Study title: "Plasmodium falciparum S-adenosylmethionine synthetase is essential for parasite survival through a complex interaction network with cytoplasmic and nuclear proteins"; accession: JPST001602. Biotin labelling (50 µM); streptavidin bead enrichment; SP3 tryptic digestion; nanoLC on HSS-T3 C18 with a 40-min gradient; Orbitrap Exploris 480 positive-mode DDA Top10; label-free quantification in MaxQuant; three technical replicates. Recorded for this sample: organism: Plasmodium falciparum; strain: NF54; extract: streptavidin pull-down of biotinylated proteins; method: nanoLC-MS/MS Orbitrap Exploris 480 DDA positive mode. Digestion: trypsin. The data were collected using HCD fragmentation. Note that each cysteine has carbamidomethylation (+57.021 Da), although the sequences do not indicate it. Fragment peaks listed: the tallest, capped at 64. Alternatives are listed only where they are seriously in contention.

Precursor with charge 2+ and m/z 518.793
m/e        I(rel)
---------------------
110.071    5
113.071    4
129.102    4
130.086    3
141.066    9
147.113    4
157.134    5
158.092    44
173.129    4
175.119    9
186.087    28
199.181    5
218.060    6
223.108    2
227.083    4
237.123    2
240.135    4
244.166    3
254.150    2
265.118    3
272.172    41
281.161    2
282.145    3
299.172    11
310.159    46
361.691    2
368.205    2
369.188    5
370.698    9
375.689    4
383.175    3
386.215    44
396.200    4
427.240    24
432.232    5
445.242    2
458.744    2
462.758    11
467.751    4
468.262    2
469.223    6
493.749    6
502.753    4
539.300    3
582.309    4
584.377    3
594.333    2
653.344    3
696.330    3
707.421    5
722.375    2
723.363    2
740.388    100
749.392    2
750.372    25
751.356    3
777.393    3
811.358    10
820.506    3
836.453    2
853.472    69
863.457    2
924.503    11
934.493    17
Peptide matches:
1. SLDHPNIIK (prob. 90%)
Modifications: none
Intensity explained: 5%
Bond coverage: 4 of 8
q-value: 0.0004
Observed mass: 1035.571 Da
Stretches of unproven order: S1-H4, N6-I7
Explained peaks: H immonium = 110.07, y1-H2O = 129.10, y1-NH3 = 130.09, y1 = 147.11, a2 = 173.13, y4++ = 244.17, y5 = 584.38, a7 = 749.39, b7 = 777.39